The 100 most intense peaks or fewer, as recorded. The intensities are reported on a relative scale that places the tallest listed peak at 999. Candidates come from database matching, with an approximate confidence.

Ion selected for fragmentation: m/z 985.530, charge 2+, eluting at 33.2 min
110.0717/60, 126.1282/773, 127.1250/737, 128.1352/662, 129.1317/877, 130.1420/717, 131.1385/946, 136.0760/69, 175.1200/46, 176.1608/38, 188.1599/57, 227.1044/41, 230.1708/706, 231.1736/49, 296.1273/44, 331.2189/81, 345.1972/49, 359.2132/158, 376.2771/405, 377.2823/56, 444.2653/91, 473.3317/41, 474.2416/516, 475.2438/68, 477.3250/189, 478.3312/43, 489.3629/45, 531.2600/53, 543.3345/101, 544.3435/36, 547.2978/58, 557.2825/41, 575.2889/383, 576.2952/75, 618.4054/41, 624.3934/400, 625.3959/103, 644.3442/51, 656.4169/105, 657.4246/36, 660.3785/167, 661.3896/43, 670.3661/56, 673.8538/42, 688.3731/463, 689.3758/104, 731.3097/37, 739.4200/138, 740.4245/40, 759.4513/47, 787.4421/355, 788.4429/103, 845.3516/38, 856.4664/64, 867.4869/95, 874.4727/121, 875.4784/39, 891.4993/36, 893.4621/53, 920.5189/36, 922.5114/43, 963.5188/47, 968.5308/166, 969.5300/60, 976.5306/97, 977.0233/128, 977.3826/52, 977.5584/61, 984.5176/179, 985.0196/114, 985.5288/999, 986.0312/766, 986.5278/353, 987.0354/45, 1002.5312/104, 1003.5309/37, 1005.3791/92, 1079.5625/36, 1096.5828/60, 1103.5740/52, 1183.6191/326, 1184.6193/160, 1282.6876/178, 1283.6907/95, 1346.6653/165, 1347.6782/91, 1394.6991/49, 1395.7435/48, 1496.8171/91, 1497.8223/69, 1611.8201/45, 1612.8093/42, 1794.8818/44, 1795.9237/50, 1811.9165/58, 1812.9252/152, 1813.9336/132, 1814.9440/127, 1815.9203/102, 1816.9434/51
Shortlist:
1. [TMT6plex]-EDTIVSQTQDFTK[TMT6plex] (0.99)
Calculated monoisotopic mass: 1969.0410 Da
Intensity explained: 83%
Backbone bonds with an ion: 12 of 12
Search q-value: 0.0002
Source protein: Platelet endothelial cell adhesion molecule (PECAM1, P16284)
Organism: Homo sapiens
Matched peaks: 126.1282 is reporter ion; 127.1250 is reporter ion; 128.1352 is reporter ion; 129.1317 is reporter ion; 130.1420 is reporter ion; 131.1385 is reporter ion; 230.1708 is intact tag; 231.1736 is intact tag isotope; 331.2189 is a1; 359.2132 is b1; 376.2771 is y1; 377.2823 is y1 isotope; 474.2416 is b2; 475.2438 is b2 isotope; 477.3250 is y2; 478.3312 is y2 isotope; 547.2978 is a3; 557.2825 is b3-H2O; 575.2889 is b3; 576.2952 is b3 isotope; 624.3934 is y3; 625.3959 is y3 isotope; 660.3785 is a4; 670.3661 is b4-H2O; 688.3731 is b4; 689.3758 is b4 isotope; 739.4200 is y4; 740.4245 is y4 isotope; 759.4513 is a5; 787.4421 is b5; 788.4429 is b5 isotope; 856.4664 is b6-H2O; 867.4869 is y5; 874.4727 is b6; 875.4784 is b6 isotope; 968.5308 is y6; 969.5300 is y6 isotope; 976.5306 is parent-H2O^2+; 977.0233 is parent-NH3^2+; 985.5288 is parent^2+; 986.0312 is parent^2+ isotope; 986.5278 is parent^2+ 2nd isotope; 987.0354 is parent^2+ 3rd isotope; 1002.5312 is b7; 1003.5309 is b7 isotope; 1079.5625 is y7-NH3; 1096.5828 is y7; 1103.5740 is b8; 1183.6191 is y8; 1184.6193 is y8 isotope; 1282.6876 is y9; 1283.6907 is y9 isotope; 1346.6653 is b10; 1347.6782 is b10 isotope; 1496.8171 is y11; 1497.8223 is y11 isotope

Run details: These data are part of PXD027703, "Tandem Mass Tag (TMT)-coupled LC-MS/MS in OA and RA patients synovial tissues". Species of origin: Homo sapiens. Recorded for this sample: run type: fraction series; material: synovial tissue; mixed groups: rheumatoid arthritis pools and osteoarthritis pools; extract: high pH reversed-phase peptide fraction. The proteins were cleaved with trypsin. Fragmentation was carried out by HCD, with Q Exactive as the instrument.